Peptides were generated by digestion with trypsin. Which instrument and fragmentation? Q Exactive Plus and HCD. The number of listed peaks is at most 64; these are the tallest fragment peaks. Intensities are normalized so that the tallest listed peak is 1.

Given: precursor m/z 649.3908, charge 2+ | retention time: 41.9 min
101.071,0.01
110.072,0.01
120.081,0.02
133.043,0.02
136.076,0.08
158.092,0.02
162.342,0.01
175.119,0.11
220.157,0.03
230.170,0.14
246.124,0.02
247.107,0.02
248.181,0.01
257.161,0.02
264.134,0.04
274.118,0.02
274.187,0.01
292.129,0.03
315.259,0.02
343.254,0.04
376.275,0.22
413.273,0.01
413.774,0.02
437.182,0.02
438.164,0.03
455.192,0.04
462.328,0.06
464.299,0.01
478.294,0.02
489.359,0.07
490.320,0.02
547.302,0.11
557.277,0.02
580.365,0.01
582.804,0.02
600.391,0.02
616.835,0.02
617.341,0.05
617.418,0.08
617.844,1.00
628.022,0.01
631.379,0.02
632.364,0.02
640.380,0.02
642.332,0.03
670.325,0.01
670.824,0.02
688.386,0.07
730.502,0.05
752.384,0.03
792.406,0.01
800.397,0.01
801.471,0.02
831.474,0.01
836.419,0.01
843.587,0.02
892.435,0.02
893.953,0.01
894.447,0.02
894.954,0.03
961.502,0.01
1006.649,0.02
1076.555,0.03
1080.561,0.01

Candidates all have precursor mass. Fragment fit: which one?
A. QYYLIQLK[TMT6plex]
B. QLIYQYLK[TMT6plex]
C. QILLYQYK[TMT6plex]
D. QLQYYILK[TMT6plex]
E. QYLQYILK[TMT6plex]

A; QYYLIQLK[TMT6plex].

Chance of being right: 0.99
Fragment assignments: [(376.28, "y1"), (489.36, "y2"), (617.42, "y3"), (730.50, "y4"), (843.59, "y5"), (1006.65, "y6"), (292.13, "b2"), (455.19, "b3"), (600.39, "y3-NH3"), (274.12, "b2-H2O"), (437.18, "b3-H2O"), (438.16, "b3-NH3"), (101.07, "a1"), (264.13, "a2"), (640.38, "p-H2O^2"), (136.08, "Y immonium"), (230.17, "whole tag")]